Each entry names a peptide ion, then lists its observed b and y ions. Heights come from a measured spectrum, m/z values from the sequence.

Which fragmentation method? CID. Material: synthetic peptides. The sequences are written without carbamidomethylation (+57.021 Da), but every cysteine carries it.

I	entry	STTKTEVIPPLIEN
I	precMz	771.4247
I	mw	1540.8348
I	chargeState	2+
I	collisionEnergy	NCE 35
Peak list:
640.877 = 6 [b12^2]
648.320 = 2 [b6]
677.385 = 2 [y12^2]
682.377 = 100 [y6]
705.398 = 7 [b13^2]
747.388 = 4 [b7]
795.461 = 3 [y7]
860.472 = 87 [b8]
1167.662 = 2 [b11]
1280.746 = 3 [b12]
END

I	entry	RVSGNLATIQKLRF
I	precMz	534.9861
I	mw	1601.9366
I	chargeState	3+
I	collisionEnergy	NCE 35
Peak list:
166.086 = 4 [y1]
256.177 = 3 [b2]
282.187 = 4 [y4^2]
314.182 = 10 [b6^2]
322.187 = 13 [y2]
343.209 = 3 [b3]
346.216 = 3 [y5^2]
349.701 = 9 [b7^2]
400.230 = 24 [b4]
402.758 = 24 [y6^2]
435.271 = 41 [y3]
453.282 = 40 [y7^2]
456.767 = 10 [b9^2]
488.801 = 20 [y8^2]
514.273 = 64 [b5]
520.796 = 23 [b10^2]
545.343 = 3 [y9^2]
563.366 = 59 [y4]
584.844 = 3 [b11^2]
602.364 = 3 [y10^2]
627.357 = 69 [b6]
630.875 = 3 [y11^2]
641.385 = 13 [b12^2]
674.391 = 19 [y12^2]
691.425 = 100 [y5]
698.394 = 51 [b7]
719.436 = 19 [b13^2]
723.925 = 4 [y13^2]
799.442 = 44 [b8]
804.509 = 34 [y6]
905.557 = 47 [y7]
912.526 = 14 [b9]
976.594 = 7 [y8]
1040.585 = 11 [b10]
END

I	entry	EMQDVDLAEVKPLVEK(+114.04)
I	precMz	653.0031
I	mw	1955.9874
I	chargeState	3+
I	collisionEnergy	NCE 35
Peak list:
245.137 = 1 [y3^2]
261.156 = 8 [y1]
414.253 = 21 [y6^2]
463.787 = 22 [y7^2]
489.267 = 2 [y3]
504.176 = 1 [b4]
528.308 = 30 [y8^2]
563.827 = 26 [y9^2]
602.351 = 4 [y4]
603.244 = 4 [b5]
620.369 = 16 [y10^2]
629.803 = 5 [b11^2]
677.882 = 100 [y11^2]
678.329 = 57 [b12^2]
699.404 = 1 [y5]
718.271 = 3 [b6]
727.417 = 20 [y12^2]
734.871 = 3 [b13^2]
784.930 = 57 [y13^2]
827.499 = 7 [y6]
831.355 = 2 [b7]
848.927 = 36 [b15^2]
902.392 = 3 [b8]
914.480 = 2 [y15^2]
926.567 = 4 [y7]
1031.435 = 2 [b9]
1055.609 = 2 [y8]
1126.647 = 1 [y9]
END

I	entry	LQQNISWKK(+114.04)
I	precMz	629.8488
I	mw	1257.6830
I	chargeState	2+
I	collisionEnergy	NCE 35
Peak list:
242.150 = 21 [b2]
261.156 = 22 [y1]
370.208 = 9 [b3]
389.251 = 31 [y2]
484.251 = 13 [b4]
499.775 = 3 [b8^2]
509.277 = 11 [y7^2]
573.307 = 24 [y8^2]
575.330 = 21 [y3]
597.336 = 61 [b5]
662.362 = 100 [y4]
684.367 = 6 [b6]
775.446 = 17 [y5]
870.447 = 15 [b7]
889.489 = 35 [y6]
998.542 = 12 [b8]
1017.548 = 52 [y7]
END

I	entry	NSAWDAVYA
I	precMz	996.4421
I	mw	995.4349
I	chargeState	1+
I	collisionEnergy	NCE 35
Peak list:
459.199 = 2 [b4]
538.251 = 1 [y5]
574.226 = 4 [b5]
645.263 = 12 [b6]
724.330 = 4 [y6]
744.331 = 100 [b7]
795.367 = 1 [y7]
907.394 = 66 [b8]
END

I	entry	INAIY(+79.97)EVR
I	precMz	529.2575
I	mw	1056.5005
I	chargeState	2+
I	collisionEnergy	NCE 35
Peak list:
175.119 = 4 [y1]
228.134 = 37 [b2]
274.187 = 11 [y2]
299.171 = 30 [b3]
380.175 = 3 [y5^2]
403.230 = 4 [y3]
412.255 = 12 [b4]
415.694 = 21 [y6^2]
472.716 = 26 [y7^2]
646.260 = 84 [y4]
655.285 = 2 [b5]
759.344 = 46 [y5]
784.328 = 8 [b6]
830.381 = 100 [y6]
883.396 = 4 [b7]
944.424 = 11 [y7]
END

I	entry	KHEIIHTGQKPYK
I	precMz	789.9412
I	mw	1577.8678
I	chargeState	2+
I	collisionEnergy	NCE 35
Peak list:
266.161 = 4 [b2]
310.176 = 2 [y2]
360.706 = 1 [y6^2]
379.719 = 2 [b6^2]
395.204 = 2 [b3]
407.229 = 20 [y3]
508.288 = 4 [b4]
535.324 = 4 [y4]
586.830 = 2 [b10^2]
592.843 = 2 [y10^2]
621.372 = 11 [b5]
635.357 = 2 [b11^2]
657.364 = 5 [y11^2]
663.382 = 2 [y5]
716.888 = 32 [b12^2]
720.404 = 10 [y6]
725.894 = 100 [y12^2]
758.431 = 12 [b6]
821.452 = 16 [y7]
859.478 = 7 [b7]
916.500 = 4 [b8]
958.510 = 24 [y8]
1044.558 = 12 [b9]
1071.595 = 13 [y9]
1172.653 = 29 [b10]
1184.679 = 15 [y10]
1313.721 = 13 [y11]
1450.780 = 1 [y12]
END

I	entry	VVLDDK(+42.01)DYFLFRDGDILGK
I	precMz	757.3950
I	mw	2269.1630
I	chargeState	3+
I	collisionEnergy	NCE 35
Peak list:
312.228 = 1 [b3]
427.255 = 1 [b4]
430.302 = 2 [y4]
510.777 = 1 [y9^2]
542.282 = 1 [b5]
567.319 = 2 [y10^2]
569.277 = 1 [b9^2]
602.351 = 2 [y6]
640.854 = 3 [y11^2]
699.353 = 1 [b11^2]
712.388 = 2 [b6]
717.378 = 3 [y7]
722.385 = 3 [y12^2]
779.899 = 3 [y13^2]
827.415 = 1 [b7]
864.951 = 7 [y14^2]
920.941 = 1 [b15^2]
922.465 = 13 [y15^2]
979.978 = 39 [y16^2]
1020.547 = 1 [y9]
1036.520 = 100 [y17^2]
1062.536 = 1 [b18^2]
1086.055 = 3 [y18^2]
1137.546 = 3 [b9]
1280.700 = 1 [y11]
END

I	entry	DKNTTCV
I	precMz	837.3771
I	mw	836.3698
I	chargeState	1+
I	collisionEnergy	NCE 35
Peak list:
244.129 = 3 [b2]
278.117 = 22 [y2]
358.172 = 19 [b3]
379.165 = 21 [y3]
459.220 = 58 [b4]
480.212 = 16 [y4]
560.267 = 82 [b5]
594.255 = 49 [y5]
720.298 = 100 [b6]
722.350 = 78 [y6]
END

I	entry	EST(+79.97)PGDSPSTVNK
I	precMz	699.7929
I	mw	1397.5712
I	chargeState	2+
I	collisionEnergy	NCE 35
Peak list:
217.082 = 3 [b2]
261.156 = 36 [y2]
360.224 = 17 [y3]
366.698 = 1 [y7^2]
398.096 = 23 [b3]
461.272 = 15 [y4]
495.149 = 1 [b4]
501.249 = 82 [y10^2]
548.304 = 7 [y5]
552.170 = 3 [b5]
591.756 = 20 [y11^2]
635.272 = 3 [y12^2]
645.357 = 97 [y6]
667.197 = 33 [b6]
732.389 = 100 [y7]
754.229 = 5 [b7]
847.416 = 18 [y8]
851.282 = 2 [b8]
904.437 = 6 [y9]
938.314 = 2 [b9]
1001.490 = 60 [y10]
1039.362 = 3 [b10]
1138.430 = 4 [b11]
1182.504 = 2 [y11]
1252.473 = 8 [b12]
END

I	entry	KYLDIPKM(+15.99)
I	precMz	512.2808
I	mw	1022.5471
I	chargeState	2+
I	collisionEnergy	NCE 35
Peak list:
166.053 = 16 [y1]
292.166 = 12 [b2]
294.148 = 10 [y2]
391.201 = 100 [y3]
405.250 = 12 [b3]
429.758 = 2 [b7^2]
448.233 = 3 [y7^2]
504.285 = 80 [y4]
520.277 = 31 [b4]
619.312 = 26 [y5]
633.361 = 69 [b5]
730.413 = 6 [b6]
732.396 = 53 [y6]
858.508 = 36 [b7]
895.459 = 67 [y7]
END

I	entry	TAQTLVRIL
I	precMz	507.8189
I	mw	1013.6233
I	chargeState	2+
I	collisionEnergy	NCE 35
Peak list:
173.092 = 5 [b2]
245.186 = 15 [y2]
301.151 = 8 [b3]
385.730 = 33 [b7^2]
401.287 = 46 [y3]
402.198 = 17 [b4]
421.777 = 64 [y7^2]
442.272 = 52 [b8^2]
457.295 = 1 [y8^2]
500.355 = 100 [y4]
515.282 = 17 [b5]
613.440 = 22 [y5]
614.351 = 24 [b6]
714.487 = 39 [y6]
770.452 = 30 [b7]
842.546 = 12 [y7]
883.536 = 12 [b8]
END

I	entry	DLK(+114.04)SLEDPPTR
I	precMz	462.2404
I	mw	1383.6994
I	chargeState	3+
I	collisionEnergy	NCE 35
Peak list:
138.587 = 1 [y2^2]
175.119 = 1 [y1]
187.113 = 1 [y3^2]
229.118 = 24 [b2]
235.640 = 54 [y4^2]
276.167 = 2 [y2]
293.153 = 35 [y5^2]
336.190 = 5 [b5^2]
357.674 = 8 [y6^2]
373.219 = 32 [y3]
400.711 = 30 [b6^2]
414.217 = 5 [y7^2]
470.272 = 66 [y4]
471.256 = 39 [b3]
506.751 = 7 [b8^2]
558.288 = 4 [b4]
578.801 = 100 [y9^2]
585.299 = 34 [y5]
635.344 = 4 [y10^2]
671.372 = 7 [b5]
714.342 = 13 [y6]
800.415 = 12 [b6]
915.442 = 14 [b7]
END

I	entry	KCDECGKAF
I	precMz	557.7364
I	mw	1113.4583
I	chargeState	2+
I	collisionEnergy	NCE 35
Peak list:
166.086 = 7 [y1]
237.123 = 18 [y2]
289.133 = 8 [b2]
347.120 = 1 [b5^2]
356.160 = 2 [y6^2]
365.218 = 6 [y3]
404.160 = 23 [b3]
413.674 = 2 [y7^2]
422.240 = 12 [y4]
439.678 = 23 [b7^2]
475.197 = 100 [b8^2]
493.689 = 15 [y8^2]
533.202 = 26 [b4]
582.270 = 15 [y5]
693.233 = 24 [b5]
711.313 = 22 [y6]
750.255 = 44 [b6]
826.340 = 18 [y7]
878.349 = 58 [b7]
949.387 = 3 [b8]
986.371 = 59 [y8]
END